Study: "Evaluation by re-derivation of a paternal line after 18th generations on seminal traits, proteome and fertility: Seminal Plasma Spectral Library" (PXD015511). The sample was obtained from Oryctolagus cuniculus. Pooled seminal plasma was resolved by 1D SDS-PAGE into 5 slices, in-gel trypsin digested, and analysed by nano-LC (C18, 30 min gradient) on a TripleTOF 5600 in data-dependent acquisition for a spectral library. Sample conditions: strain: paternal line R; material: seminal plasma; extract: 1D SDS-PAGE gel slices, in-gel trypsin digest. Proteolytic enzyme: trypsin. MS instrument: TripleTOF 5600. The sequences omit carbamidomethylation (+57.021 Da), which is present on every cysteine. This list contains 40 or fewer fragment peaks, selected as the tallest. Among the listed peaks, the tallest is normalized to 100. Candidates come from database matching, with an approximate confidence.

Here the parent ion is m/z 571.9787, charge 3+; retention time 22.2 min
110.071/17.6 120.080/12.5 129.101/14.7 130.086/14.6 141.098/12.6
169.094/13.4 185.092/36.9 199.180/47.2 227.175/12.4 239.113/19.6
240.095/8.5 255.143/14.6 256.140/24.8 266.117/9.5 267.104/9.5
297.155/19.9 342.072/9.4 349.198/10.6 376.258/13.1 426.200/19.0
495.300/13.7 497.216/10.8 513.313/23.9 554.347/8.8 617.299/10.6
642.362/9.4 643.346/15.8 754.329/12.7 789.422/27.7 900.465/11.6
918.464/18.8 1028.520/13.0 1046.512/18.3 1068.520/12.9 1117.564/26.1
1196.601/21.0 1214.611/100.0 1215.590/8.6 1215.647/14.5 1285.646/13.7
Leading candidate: ILTTAPAQEFEHTKK 99%
Modifications: none
Elemental formula: C77H124N20O24
Monoisotopic mass: 1712.9097 Da
Bond coverage: 10 of 14
Taxon: Oryctolagus cuniculus
Residues the ladder does not order: T13-K15
Fragment ions: y3 = 376.26, y4 = 513.31, y5 = 642.36, y6 = 789.42, y7 = 918.46, y8 = 1046.51, y9 = 1117.56, y10 = 1214.61, y11 = 1285.65, b2 = 227.18, y1-18 = 129.10, y1-17 = 130.09, y4-18 = 495.30, y7-18 = 900.47, y8-18 = 1028.52, y10-18 = 1196.60, a2 = 199.18, int HT = 239.11, int PAQ = 297.16, int PAQE = 426.20, immonium H = 110.07, immonium F = 120.08